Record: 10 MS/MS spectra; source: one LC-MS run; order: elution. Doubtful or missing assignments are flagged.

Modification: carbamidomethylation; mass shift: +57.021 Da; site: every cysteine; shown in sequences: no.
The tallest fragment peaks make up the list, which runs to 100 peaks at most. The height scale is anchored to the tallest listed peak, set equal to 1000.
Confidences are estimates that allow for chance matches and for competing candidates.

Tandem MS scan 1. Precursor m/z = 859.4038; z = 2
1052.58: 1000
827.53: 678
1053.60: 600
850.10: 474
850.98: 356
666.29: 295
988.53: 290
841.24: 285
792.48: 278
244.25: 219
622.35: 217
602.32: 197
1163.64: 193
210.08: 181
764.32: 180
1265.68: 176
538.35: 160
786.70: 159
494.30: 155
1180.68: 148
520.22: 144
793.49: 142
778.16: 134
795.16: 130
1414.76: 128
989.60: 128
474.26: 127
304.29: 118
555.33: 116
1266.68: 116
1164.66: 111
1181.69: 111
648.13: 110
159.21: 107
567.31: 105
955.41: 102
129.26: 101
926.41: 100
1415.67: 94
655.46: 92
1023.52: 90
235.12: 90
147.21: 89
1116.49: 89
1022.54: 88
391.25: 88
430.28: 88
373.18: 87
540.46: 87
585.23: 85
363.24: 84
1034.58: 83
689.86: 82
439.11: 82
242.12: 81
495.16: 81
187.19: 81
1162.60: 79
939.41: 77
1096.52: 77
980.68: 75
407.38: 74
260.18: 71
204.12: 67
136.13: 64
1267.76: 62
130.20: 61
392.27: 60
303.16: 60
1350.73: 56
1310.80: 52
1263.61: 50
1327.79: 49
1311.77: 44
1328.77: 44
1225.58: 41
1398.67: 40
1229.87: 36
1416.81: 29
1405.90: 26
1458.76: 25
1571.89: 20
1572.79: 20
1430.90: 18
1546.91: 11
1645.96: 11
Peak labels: 147.21: y1; 260.18: y2; 494.30: y4; 622.35: y5; 792.48: y7; 1052.58: y9; 1180.68: y10; 1398.67: y12; 538.35: b5; 666.29: b6; 926.41: b8; 1096.52: b10; 1458.76: b13; 1571.89: b14; 242.12: y2-H2O; 1034.58: y9-H2O; 1162.60: y10-H2O; 1163.64: y10-NH3; 303.16: b3-NH3; 520.22: b5-H2O; 129.26: a2 or y1-H2O; 955.41: y8 or a9; 850.10: parent-H2O 2+; 136.13: Imm-Y; 793.49: y7 isotope; 1053.60: y9 isotope; 1164.66: y10-NH3 isotope; 1181.69: y10 isotope; 1572.79: b14 isotope
Shortlist:
1) VGM[Dioxidation]SMQPYGIQSM[Oxidation]LK - 80%
2) none of these - 20%

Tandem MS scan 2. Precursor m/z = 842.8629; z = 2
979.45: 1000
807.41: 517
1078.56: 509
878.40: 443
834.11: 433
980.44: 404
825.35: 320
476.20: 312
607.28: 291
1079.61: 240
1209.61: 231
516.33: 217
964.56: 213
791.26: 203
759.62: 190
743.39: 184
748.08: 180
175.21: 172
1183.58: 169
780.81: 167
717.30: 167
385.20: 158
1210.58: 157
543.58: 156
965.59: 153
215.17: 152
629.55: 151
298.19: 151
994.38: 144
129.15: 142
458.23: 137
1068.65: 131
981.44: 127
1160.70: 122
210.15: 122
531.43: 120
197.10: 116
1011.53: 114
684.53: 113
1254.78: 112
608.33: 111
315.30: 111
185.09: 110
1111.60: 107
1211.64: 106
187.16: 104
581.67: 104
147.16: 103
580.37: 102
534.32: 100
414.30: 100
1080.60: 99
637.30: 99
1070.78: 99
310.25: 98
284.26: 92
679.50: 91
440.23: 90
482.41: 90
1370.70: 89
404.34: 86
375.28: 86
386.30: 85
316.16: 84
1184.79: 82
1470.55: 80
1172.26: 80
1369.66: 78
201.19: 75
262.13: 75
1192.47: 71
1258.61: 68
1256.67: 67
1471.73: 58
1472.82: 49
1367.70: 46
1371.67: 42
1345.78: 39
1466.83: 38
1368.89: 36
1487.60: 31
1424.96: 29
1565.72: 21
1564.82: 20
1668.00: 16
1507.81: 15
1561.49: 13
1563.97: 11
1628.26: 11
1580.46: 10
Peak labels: 175.21: y1; 375.28: y3; 807.41: y7; 404.34: y7 2+; 878.40: y8; 979.45: y9; 1078.56: y10; 1209.61: y11; 1369.66: y12; 1470.55: y13; 215.17: b2; 316.16: b3; 476.20: b4; 607.28: b5; 1192.47: y11-NH3; 197.10: b2-H2O; 298.19: b3-H2O; 458.23: b4-H2O; 187.16: a2; 834.11: parent-H2O 2+; 608.33: b5 isotope; 980.44: y9 isotope; 1079.61: y10 isotope; 1210.58: y11 isotope; 1471.73: y13 isotope
Shortlist:
1) [Delta:H(2)C(2)]-TSTCMVTASDDDSIR - 85%
2) none of these - 15%
Error: +1.9 ppm | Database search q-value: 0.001

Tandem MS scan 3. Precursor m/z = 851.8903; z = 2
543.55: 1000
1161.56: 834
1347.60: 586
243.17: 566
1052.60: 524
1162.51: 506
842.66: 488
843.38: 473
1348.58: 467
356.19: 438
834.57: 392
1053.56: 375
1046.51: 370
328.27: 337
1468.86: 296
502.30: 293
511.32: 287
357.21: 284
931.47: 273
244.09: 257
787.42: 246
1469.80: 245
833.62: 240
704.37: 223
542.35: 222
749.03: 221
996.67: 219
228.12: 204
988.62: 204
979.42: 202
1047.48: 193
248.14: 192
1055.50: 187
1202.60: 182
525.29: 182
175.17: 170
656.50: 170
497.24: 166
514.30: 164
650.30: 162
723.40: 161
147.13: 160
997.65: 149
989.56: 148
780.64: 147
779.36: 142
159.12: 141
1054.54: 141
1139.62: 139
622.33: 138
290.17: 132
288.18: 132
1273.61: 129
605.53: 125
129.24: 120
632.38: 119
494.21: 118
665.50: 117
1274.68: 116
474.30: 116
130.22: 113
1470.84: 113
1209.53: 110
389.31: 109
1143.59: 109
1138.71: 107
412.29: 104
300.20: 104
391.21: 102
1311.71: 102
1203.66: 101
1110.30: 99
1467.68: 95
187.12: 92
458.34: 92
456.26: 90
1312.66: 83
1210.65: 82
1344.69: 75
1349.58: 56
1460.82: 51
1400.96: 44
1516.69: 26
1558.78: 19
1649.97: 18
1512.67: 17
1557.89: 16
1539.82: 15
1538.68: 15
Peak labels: 147.13: y1; 248.14: y2; 787.42: y7; 931.47: y9; 1046.51: y10; 1161.56: y11; 1347.60: y12; 1460.82: y13; 243.17: b3; 356.19: b4; 542.35: b5; 525.29: b5-NH3; 1538.68: b15-H2O; 328.27: a4; 514.30: a5; 842.66: parent-H2O 2+; 159.12: Imm-W; 1047.48: y10 isotope; 1162.51: y11 isotope; 1348.58: y12 isotope; 1539.82: b15-H2O isotope
Shortlist:
1) GANLWDDGSTH[Oxidation]DAVTK - 60%
2) none of these - 40%

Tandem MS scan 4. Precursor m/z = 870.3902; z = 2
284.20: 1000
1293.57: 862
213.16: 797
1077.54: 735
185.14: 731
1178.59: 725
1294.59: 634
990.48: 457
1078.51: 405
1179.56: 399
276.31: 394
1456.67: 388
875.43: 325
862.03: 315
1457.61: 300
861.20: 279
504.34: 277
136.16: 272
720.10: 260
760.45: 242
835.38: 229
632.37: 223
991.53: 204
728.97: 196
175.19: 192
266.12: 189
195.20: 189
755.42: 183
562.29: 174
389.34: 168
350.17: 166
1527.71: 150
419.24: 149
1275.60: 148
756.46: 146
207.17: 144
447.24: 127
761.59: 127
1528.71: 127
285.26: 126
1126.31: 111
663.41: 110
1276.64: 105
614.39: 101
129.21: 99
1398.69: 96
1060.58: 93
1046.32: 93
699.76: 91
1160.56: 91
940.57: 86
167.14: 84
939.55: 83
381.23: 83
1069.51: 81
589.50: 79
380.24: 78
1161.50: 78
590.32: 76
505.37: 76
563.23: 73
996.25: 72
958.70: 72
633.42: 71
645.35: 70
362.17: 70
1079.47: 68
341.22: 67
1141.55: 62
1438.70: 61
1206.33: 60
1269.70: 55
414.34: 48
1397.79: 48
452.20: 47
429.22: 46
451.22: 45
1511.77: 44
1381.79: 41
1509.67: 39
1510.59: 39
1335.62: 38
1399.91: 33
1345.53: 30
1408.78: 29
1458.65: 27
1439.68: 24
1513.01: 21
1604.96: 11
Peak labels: 175.19: y1; 276.31: y2; 389.34: y3; 504.34: y4; 632.37: y5; 760.45: y6; 875.43: y7; 990.48: y8; 1077.54: y9; 1178.59: y10; 1293.57: y11; 1456.67: y12; 728.97: y12 2+; 1527.71: y13; 213.16: b2; 284.20: b3; 447.24: b4; 562.29: b5; 663.41: b6; 614.39: y5-H2O; 1060.58: y9-NH3; 1160.56: y10-H2O; 1275.60: y11-H2O; 1438.70: y12-H2O; 720.10: y12-H2O 2+; 1509.67: y13-H2O; 755.42: y13-H2O 2+; 195.20: b2-H2O; 266.12: b3-H2O; 429.22: b4-H2O; 645.35: b6-H2O; 185.14: a2; 419.24: a4; 136.16: Imm-Y; 505.37: y4 isotope; 563.23: b5 isotope; 633.42: y5 isotope; 761.59: y6 isotope; 991.53: y8 isotope; 1078.51: y9 isotope; 1179.56: y10 isotope; 1276.64: y11-H2O isotope; 1294.59: y11 isotope; 1457.61: y12 isotope; 1528.71: y13 isotope
Shortlist:
1) [Acetyl]-GLAYDTSDDQQDITR - 85%
2) none of these - 15%
Error: +0.7 ppm | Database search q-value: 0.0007

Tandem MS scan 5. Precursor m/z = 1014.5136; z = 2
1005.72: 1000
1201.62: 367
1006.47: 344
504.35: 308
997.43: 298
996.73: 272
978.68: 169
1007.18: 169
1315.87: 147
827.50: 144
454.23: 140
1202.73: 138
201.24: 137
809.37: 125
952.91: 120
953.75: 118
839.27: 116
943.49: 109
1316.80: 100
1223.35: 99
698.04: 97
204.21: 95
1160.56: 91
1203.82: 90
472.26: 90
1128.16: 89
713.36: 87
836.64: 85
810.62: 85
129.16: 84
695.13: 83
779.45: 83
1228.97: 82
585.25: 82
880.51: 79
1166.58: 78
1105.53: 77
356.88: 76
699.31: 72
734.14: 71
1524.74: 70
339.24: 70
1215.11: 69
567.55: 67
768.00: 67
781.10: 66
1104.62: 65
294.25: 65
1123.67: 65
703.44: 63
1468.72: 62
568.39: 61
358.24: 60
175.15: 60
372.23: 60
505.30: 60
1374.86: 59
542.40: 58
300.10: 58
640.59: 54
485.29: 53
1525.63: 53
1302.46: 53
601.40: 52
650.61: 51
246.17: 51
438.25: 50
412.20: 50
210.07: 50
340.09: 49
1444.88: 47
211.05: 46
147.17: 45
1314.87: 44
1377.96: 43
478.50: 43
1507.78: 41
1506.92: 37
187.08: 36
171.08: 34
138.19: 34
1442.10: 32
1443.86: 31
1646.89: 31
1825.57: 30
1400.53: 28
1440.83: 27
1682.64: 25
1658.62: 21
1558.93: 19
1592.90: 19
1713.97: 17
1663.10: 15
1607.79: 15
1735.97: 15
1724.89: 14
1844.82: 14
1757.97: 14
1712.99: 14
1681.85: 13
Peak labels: 147.17: y1; 294.25: y2; 504.35: y4; 1104.62: y10; 1201.62: y11; 1315.87: y12; 1443.86: y13; 836.64: y15 2+; 472.26: b3; 585.25: b4; 713.36: b5; 827.50: b6; 1524.74: b13; 129.16: y1-H2O; 943.49: y8-NH3; 339.24: b2-H2O; 454.23: b3-H2O; 809.37: b6-H2O; 1507.78: b13-NH3; 201.24: a1; 1005.72: parent-H2O 2+; 505.30: y4 isotope; 1202.73: y11 isotope; 1316.80: y12 isotope; 1525.63: b13 isotope
Shortlist:
1) [Acetyl]-WQDIKNPGSVNQDPIFK - 85%
2) none of these - 15%
Error: +0.7 ppm | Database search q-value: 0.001

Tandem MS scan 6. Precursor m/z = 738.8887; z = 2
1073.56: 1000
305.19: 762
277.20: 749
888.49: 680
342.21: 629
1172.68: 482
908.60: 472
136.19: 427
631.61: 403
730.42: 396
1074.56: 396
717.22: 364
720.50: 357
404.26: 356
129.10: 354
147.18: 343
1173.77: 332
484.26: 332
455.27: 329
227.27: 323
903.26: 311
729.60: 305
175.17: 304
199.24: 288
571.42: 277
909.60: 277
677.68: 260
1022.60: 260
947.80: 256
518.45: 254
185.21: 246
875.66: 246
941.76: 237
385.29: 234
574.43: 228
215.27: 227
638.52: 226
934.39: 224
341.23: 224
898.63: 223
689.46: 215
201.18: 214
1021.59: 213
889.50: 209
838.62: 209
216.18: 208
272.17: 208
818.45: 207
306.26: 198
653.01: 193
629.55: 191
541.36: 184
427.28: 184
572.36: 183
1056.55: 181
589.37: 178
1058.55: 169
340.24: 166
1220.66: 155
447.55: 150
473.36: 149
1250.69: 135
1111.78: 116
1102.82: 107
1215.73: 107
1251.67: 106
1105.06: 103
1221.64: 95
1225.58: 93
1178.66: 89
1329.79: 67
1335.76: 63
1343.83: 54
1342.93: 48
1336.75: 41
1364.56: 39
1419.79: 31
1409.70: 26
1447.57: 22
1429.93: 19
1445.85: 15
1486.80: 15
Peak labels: 147.18: y1; 574.43: y6; 689.46: y7; 888.49: y9; 1073.56: y11; 1172.68: y12; 1335.76: y13; 305.19: b2; 589.37: b5; 129.10: y1-H2O; 571.42: b5-H2O; 277.20: a2; 404.26: y4 or b3; 1056.55: b10-NH3 or y11-NH3; 729.60: parent-H2O 2+; 136.19: Imm-Y; 889.50: y9 isotope; 1074.56: y11 isotope; 1173.77: y12 isotope; 1336.75: y13 isotope
Shortlist:
1) [Acetyl]-VYVGQAQDGISAVK - 75%
2) none of these - 25%

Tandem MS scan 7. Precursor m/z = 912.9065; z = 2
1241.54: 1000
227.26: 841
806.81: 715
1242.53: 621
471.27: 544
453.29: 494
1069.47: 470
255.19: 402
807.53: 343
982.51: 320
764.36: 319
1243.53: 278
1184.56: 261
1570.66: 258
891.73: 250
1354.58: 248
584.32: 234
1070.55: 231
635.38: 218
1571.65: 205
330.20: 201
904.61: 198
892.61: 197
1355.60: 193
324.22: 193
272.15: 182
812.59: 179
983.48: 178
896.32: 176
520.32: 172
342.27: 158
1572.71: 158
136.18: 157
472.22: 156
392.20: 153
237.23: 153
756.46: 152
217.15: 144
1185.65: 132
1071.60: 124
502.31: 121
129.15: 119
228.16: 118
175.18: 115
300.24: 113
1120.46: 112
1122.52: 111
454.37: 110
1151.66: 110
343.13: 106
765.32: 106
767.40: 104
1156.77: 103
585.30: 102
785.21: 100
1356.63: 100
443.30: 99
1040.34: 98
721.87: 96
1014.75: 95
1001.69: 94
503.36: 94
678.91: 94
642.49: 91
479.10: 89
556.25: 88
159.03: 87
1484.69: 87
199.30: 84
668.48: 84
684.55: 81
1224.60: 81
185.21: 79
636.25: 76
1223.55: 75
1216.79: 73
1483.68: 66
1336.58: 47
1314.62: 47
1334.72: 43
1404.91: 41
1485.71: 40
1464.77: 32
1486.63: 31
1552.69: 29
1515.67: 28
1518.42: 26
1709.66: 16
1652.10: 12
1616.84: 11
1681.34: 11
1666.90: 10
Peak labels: 175.18: y1; 392.20: y3; 520.32: y4; 635.38: y5; 764.36: y6; 982.51: y8; 1069.47: y9; 1184.56: y10; 1241.54: y11; 1354.58: y12; 1483.68: y13; 1570.66: y14; 255.19: b2; 342.27: b3; 471.27: b4; 584.32: b5; 756.46: b7; 502.31: y4-H2O; 1223.55: y11-H2O; 1336.58: y12-H2O; 1552.69: y14-H2O; 237.23: b2-H2O; 324.22: b3-H2O; 453.29: b4-H2O; 227.26: a2; 443.30: a4; 454.37: b4-H2O isotope; 472.22: b4 isotope; 585.30: b5 isotope; 636.25: y5 isotope; 765.32: y6 isotope; 983.48: y8 isotope; 1070.55: y9 isotope; 1185.65: y10 isotope; 1242.53: y11 isotope; 1355.60: y12 isotope; 1571.65: y14 isotope
Shortlist:
1) [Acetyl]-VISELGDSAFEDQCGR - 85%
2) none of these - 15%
Error: -0.6 ppm | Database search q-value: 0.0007

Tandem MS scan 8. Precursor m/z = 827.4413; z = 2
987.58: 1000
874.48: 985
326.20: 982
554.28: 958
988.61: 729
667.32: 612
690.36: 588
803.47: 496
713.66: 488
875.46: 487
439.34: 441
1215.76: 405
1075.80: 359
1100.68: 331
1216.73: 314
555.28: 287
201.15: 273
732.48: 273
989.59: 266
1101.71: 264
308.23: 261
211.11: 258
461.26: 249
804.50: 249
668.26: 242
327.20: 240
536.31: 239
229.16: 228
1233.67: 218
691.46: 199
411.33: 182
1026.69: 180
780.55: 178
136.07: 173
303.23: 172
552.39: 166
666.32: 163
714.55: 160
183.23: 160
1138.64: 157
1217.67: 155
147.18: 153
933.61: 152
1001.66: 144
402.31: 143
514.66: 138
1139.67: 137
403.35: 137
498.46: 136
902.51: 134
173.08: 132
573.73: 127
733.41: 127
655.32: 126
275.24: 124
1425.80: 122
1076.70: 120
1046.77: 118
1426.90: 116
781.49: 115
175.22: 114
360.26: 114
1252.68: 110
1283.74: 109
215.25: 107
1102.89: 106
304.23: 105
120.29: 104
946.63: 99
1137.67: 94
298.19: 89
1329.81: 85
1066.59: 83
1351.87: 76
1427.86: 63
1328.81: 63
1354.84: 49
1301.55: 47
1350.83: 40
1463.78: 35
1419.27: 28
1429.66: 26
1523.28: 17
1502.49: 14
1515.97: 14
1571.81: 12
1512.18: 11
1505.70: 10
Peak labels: 147.18: y1; 303.23: y3; 360.26: y4; 461.26: y5; 690.36: y7; 803.47: y8; 402.31: y8 2+; 874.48: y9; 987.58: y10; 1100.68: y11; 1215.76: y12; 1328.81: y13; 1425.80: y14; 713.66: y14 2+; 229.16: b2; 326.20: b3; 439.34: b4; 554.28: b5; 667.32: b6; 780.55: b7; 1351.87: b13; 211.11: b2-H2O; 308.23: b3-H2O; 536.31: b5-H2O; 946.63: b9-H2O; 201.15: a2; 298.19: a3; 411.33: a4; 555.28: b5 isotope; 668.26: b6 isotope; 691.46: y7 isotope; 781.49: b7 isotope; 804.50: y8 isotope; 875.46: y9 isotope; 988.61: y10 isotope; 1101.71: y11 isotope; 1216.73: y12 isotope; 1426.90: y14 isotope
Shortlist:
1) [Delta:H(2)C(2)]-DSPLDIIAINDTGGVK - 90%
Error: +3.6 ppm | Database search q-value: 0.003

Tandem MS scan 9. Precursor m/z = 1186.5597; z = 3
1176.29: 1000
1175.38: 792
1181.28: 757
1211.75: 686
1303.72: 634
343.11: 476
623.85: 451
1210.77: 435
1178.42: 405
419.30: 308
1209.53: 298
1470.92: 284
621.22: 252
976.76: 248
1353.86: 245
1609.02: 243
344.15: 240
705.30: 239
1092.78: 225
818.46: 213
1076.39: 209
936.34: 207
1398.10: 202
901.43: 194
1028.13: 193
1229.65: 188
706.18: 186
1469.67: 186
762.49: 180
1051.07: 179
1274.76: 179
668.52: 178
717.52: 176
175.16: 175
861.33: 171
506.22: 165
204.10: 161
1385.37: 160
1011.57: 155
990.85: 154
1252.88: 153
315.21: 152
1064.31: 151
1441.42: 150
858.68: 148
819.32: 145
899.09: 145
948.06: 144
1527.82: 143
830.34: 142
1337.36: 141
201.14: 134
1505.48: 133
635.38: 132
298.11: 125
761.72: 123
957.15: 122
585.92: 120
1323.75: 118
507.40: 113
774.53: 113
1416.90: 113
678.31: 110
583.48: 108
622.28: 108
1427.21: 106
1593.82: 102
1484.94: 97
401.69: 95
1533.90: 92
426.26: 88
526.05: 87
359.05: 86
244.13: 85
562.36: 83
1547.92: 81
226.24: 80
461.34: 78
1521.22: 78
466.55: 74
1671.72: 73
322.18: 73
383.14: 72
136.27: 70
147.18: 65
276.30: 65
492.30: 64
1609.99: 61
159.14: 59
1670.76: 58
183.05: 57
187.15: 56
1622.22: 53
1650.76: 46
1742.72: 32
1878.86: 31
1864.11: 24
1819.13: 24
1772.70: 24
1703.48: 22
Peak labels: 175.16: y1; 322.18: y2; 419.30: y3; 623.85: y10 2+; 818.46: y13 2+; 1864.11: y15; 1175.38: y20 2+; 1210.77: y21 2+; 1274.76: y22 2+; 1353.86: y24 2+; 1469.67: y27 2+; 343.11: b2; 506.22: b3; 621.22: b4; 678.31: b5; 383.14: b6 2+; 1209.53: b11; 1229.65: y10-NH3; 936.34: b8-NH3; 201.14: a1; 315.21: a2; 136.27: Imm-Y; 159.14: Imm-W; 622.28: b4 isotope
Shortlist:
1) [Acetyl]-WNYDGSSTGQAPGEDSEVILYPQAIFRDPFR - 85%
2) none of these - 15%
Error: +1.1 ppm | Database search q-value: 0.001

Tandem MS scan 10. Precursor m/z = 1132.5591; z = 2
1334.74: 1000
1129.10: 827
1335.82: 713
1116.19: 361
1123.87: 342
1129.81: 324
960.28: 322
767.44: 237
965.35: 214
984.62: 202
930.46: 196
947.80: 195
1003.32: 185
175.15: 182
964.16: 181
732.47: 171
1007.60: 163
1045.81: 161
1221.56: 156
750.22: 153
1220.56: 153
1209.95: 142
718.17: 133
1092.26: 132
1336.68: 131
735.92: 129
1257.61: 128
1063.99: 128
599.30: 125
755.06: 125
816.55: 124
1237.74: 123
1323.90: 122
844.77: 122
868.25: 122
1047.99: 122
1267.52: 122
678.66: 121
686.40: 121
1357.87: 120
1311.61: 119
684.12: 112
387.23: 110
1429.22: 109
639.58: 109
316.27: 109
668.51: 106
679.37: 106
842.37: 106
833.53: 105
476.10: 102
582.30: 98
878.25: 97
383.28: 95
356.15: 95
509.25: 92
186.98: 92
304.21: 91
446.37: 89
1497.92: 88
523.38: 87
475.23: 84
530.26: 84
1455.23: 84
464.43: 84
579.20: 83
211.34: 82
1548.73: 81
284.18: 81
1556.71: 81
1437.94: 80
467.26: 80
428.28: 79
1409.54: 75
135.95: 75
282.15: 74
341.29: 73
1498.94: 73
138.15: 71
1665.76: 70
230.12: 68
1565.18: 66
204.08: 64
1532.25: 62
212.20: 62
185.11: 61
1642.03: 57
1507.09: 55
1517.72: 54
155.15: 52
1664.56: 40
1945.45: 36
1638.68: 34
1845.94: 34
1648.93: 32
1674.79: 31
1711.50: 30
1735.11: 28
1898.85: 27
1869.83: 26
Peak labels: 204.08: y2; 732.47: y7; 1237.74: y12; 1334.74: y13; 1497.92: y14; 1665.76: y16; 833.53: y16 2+; 284.18: b3; 341.29: b4; 428.28: b5; 599.30: b7; 767.44: b9; 930.46: b10; 1648.93: y16-NH3; 467.26: b6-H2O; 582.30: b7-NH3; 679.37: b8-NH3; 1220.56: b14-H2O; 1221.56: b14-NH3; 185.11: a2; 1123.87: parent-H2O 2+; 1335.82: y13 isotope; 1498.94: y14 isotope
Shortlist:
1) [Acetyl]-GLAGSGNPAYPGGPFFNPLGFGK - 35%
2) none of these - 65%

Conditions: The sample under study is from Arabidopsis thaliana. Conditions of this sample: material: seedlings; time: 10 days old. The peptides come from proteins digested with trypsin. Spectra were acquired on Orbitrap Fusion. The fragment scans are low resolution (about ±0.5 m/z).